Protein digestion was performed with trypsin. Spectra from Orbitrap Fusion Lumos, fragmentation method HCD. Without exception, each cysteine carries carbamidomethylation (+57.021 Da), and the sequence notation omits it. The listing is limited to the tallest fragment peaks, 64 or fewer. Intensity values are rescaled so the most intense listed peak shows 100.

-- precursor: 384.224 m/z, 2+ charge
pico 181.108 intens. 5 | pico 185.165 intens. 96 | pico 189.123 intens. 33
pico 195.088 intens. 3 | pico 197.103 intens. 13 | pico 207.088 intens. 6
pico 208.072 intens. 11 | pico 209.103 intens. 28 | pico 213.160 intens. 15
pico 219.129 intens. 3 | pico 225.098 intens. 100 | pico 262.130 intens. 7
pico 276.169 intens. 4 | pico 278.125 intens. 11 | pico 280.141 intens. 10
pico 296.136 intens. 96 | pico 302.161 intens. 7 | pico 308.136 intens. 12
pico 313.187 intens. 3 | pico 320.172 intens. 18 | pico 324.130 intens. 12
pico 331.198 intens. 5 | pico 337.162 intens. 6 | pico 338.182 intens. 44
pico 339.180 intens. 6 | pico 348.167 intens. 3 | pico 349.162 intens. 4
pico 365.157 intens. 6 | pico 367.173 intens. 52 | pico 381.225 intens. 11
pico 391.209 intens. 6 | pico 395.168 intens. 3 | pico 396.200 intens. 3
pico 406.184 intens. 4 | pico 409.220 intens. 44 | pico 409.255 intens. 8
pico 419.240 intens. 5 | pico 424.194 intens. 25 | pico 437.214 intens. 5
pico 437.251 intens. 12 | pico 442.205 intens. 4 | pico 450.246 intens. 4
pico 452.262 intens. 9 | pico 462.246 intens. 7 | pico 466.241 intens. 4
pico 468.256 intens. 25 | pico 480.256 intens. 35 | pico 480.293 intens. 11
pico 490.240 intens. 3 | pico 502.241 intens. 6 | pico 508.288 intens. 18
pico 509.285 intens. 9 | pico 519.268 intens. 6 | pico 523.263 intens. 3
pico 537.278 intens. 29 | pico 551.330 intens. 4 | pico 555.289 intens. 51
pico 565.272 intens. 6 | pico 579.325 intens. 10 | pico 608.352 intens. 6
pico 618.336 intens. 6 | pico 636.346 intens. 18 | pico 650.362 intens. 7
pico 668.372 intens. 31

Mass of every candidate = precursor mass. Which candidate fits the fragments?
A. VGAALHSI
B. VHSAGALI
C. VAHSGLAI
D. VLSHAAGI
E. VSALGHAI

(D)

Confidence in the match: confident
Marked peaks: y2 = 189.123, y4 = 331.198, y5 = 468.256, y6 = 555.289, y7 = 668.372, b2 = 213.160, b4 = 437.251, b4++ = 219.129, b5 = 508.288, b6 = 579.325, b7 = 636.346, y4-H2O = 313.187, y6-H2O = 537.278, y7-H2O = 650.362, b4-H2O = 419.240, b7-H2O = 618.336, a2 = 185.165, a4 = 409.255, a5 = 480.293, a6 = 551.330, a7 = 608.352, internal SHA-H2O = 278.125, internal HAA = 280.141, internal SHA = 296.136, internal LSH-H2O = 320.172, internal HAAG = 337.162, internal LSH = 338.182, internal SHAA = 367.173, internal LSHA = 409.220